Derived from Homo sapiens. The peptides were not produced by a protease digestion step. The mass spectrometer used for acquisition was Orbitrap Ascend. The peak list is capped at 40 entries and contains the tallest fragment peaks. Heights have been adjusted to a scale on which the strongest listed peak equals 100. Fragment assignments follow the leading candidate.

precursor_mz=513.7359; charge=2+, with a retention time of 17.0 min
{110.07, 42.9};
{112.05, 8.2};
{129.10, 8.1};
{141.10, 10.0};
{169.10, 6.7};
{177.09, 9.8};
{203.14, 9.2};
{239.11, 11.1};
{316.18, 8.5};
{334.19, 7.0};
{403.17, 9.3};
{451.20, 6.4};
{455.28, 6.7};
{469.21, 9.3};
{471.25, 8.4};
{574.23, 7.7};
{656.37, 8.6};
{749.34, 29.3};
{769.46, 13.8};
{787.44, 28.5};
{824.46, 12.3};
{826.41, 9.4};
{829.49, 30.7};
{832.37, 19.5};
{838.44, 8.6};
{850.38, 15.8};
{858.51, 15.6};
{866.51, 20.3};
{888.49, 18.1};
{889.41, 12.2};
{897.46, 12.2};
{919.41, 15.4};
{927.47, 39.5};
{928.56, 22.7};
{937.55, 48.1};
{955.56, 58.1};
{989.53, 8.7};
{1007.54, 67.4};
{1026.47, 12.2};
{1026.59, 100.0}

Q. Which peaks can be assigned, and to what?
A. 177.09 = y_2; 889.41 = y_8; 334.19 = b_3; 471.25 = b_4; 749.34 = b_6; 850.38 = b_7; 469.21 = b_8^2+; 316.18 = b_3-18; 832.37 = b_7-18; 919.41 = b_8-18; 1026.47 = parent; 110.07 = Imm-H

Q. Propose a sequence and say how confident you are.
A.
1. HPVHYDTSA, near certain, 99%
Probably co-isolated: APAGGDKKVIA, charge 2, m/z 513.80; its peaks: 169.10 = b_2; 203.14 = y_2; 824.46 = b_9; 858.51 = y_9; 937.55 = b_10; 955.56 = y_10